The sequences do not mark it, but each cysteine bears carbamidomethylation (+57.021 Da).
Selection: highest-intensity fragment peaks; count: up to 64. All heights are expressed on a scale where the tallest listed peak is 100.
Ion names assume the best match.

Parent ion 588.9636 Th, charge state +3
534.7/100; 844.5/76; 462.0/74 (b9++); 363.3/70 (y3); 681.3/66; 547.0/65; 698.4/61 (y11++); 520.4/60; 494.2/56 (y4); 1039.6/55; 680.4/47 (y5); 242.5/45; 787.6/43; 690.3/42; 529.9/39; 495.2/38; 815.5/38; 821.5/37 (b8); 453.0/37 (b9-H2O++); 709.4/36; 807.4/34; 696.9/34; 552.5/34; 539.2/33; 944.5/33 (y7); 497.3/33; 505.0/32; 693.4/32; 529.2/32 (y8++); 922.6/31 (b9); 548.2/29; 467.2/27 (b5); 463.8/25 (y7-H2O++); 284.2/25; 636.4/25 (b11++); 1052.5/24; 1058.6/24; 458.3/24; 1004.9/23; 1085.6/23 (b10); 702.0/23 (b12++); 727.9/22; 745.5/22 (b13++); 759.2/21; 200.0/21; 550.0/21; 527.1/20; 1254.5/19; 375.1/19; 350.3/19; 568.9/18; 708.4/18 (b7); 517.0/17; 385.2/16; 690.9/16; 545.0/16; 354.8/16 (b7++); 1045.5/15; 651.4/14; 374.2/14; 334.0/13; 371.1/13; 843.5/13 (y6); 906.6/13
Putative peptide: PGQSPQLLTYWMSTR
Match confidence: 0.99
Modified residues: none | Elemental formula: C79H121N21O23S | Monoisotopic mass: 1763.8665 Da | Share of listed intensity explained: 32% | Bonds covered: 9 of 14 | Order taken from the database: P1-S4, Q6-L7, T14-R15

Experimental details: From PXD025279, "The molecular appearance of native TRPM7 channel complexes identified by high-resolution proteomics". The digest was prepared with trypsin. Instrument | LTQ Orbitrap Elite. MS2 resolution: low (0.5 m/z tolerance).